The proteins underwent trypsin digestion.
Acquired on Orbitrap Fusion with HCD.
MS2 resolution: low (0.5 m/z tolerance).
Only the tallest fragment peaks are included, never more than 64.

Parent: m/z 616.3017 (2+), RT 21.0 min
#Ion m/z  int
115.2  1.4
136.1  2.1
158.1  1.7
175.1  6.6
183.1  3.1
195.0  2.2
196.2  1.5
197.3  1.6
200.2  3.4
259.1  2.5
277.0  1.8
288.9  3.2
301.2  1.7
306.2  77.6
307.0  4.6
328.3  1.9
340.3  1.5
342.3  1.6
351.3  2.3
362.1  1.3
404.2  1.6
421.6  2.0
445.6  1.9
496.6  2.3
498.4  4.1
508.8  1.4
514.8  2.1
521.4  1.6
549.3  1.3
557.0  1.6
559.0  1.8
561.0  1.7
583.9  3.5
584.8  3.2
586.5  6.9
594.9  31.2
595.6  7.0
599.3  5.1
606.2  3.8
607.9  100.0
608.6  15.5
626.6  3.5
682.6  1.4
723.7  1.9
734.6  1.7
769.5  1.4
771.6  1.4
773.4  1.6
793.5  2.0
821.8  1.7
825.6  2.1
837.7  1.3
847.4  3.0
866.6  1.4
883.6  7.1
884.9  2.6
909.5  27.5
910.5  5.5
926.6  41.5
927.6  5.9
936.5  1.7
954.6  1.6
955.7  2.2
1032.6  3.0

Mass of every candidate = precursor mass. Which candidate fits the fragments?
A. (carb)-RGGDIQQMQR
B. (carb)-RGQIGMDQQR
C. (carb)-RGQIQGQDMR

Answer: C
Count the b and y ions that match: 3 for A, 6 for B and 13 for C.

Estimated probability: 0.85
Peak identities:
* 175.1 = y1
* 200.2 = b1
* 306.2 = y2
* 498.4 = b4
* 606.2 = y5
* 626.6 = b5
* 847.4 = y7
* 909.5 = b8-17
* 910.5 = b8-17 13C
* 926.6 = b8
* 927.6 = b8 13C
* 1032.6 = y9